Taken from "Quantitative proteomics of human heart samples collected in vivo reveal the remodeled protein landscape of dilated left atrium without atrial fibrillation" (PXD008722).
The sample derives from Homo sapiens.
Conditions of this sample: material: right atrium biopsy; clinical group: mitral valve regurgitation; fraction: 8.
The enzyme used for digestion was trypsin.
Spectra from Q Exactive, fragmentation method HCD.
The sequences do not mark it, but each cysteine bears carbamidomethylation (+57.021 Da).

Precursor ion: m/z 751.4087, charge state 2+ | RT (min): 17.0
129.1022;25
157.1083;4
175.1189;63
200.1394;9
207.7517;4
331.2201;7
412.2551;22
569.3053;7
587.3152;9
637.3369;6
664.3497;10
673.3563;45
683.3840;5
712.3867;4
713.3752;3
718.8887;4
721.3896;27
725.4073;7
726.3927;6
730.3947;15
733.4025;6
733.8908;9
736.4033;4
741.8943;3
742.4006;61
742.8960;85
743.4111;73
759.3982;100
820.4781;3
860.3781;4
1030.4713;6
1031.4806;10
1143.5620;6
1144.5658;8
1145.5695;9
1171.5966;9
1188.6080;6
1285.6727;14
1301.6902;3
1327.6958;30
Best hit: RLSSLSDPVSERR (90%)
Modified residues: none | Elemental formula: C61H108N22O22 | Precursor error: +1.3 ppm | Bond coverage: 4 of 12 | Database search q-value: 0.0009 | Species: Homo sapiens | Measured neutral mass: 1500.803 Da
Marked peaks:
129.1022;25 [?]
157.1083;4 [y1-18]
175.1189;63 [y1]
200.1394;9 [?]
207.7517;4 [?]
331.2201;7 [y2]
412.2551;22 [?]
569.3053;7 [int. PVSER]
587.3152;9 [?]
637.3369;6 [?]
664.3497;10 [b12^2+]
673.3563;45 [y12^2+]
683.3840;5 [?]
712.3867;4 [?]
713.3752;3 [?]
718.8887;4 [?]
721.3896;27 [?]
725.4073;7 [y6-18]
726.3927;6 [y6-17]
730.3947;15 [?]
733.4025;6 [?]
733.8908;9 [?]
736.4033;4 [?]
741.8943;3 [?]
742.4006;61 [prec-18^2+]
742.8960;85 [prec-17^2+]
743.4111;73 [y6]
759.3982;100 [b7]
820.4781;3 [?]
860.3781;4 [?]
1030.4713;6 [?]
1031.4806;10 [?]
1143.5620;6 [?]
1144.5658;8 [?]
1145.5695;9 [?]
1171.5966;9 [b11]
1188.6080;6 [?]
1285.6727;14 [?]
1301.6902;3 [?]
1327.6958;30 [b12]